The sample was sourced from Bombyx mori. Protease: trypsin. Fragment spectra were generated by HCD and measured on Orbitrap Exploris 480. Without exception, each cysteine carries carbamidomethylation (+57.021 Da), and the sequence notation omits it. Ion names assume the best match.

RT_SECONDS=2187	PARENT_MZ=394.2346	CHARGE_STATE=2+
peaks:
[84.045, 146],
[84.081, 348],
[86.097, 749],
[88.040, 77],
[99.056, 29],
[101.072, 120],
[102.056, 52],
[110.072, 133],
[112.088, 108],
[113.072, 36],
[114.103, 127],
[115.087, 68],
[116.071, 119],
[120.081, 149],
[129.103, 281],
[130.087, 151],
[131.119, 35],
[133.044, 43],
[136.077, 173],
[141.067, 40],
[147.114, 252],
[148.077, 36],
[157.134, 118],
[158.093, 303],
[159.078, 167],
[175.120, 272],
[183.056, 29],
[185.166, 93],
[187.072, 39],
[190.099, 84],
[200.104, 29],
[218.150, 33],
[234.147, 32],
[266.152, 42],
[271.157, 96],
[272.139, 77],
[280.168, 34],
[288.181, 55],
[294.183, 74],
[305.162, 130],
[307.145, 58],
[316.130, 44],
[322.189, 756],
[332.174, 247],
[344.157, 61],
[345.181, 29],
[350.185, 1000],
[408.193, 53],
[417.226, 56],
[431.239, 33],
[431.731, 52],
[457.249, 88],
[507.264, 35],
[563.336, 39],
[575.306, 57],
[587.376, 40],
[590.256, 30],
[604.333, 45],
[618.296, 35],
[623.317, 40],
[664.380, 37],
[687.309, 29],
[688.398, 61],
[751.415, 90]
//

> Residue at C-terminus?
Lysine [K].

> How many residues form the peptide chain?
It contains 7 residues.

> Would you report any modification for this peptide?
Nope.

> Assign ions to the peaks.
147.114: y1 +K
218.150: y2 +A
575.306: y5 +EEV
688.398: y6 +L
129.103: y1-H2O
130.087: y1-NH3
185.166: a2
84.045: immonium E-H2O
84.081: immonium K-NH3
86.097: immonium L/I
102.056: immonium E

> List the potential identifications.
#1 VLEEVAK	good, 85%
#2 VIEEVAK	speculative, 5%
Mass alone cannot separate the I and L versions.

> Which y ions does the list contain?
y1, y2, y5 and y6.

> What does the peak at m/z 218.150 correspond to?
m/z 218.150: y2, the last 2 residues (AK), charge 1+.